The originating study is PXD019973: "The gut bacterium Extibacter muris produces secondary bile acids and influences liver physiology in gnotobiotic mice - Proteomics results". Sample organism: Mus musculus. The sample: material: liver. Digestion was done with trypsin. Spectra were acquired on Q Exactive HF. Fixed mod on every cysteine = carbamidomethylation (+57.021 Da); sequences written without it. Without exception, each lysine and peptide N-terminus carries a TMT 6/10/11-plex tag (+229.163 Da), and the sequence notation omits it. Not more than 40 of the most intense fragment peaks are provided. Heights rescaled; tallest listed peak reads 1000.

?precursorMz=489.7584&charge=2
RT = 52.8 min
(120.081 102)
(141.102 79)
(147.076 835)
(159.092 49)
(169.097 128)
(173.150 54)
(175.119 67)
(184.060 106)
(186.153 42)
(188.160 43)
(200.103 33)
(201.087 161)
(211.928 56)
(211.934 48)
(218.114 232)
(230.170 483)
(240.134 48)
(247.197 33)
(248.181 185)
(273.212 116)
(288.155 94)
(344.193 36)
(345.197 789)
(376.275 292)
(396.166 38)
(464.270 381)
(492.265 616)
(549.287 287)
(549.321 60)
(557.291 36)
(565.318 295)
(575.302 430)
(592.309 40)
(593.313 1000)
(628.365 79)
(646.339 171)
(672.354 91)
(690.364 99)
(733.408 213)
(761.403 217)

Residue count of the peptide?
The peptide has 7 residues.

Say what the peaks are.
- y1, 147.076
- y2, 218.114
- b1, 345.197
- b2, 492.265
- b3, 593.313
- b4, 690.364
- b5, 761.403
- y2-H2O, 200.103
- y2-NH3, 201.087
- b3-H2O, 575.302
- b4-H2O, 672.354
- a2, 464.270
- a3, 565.318
- a5, 733.408
- internal-PA-CO, 141.102
- internal-PA, 169.097
- internal-PAA, 240.134
- imm F, 120.081
- whole tag, 230.170

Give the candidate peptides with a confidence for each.
1. DFTPAAQ | high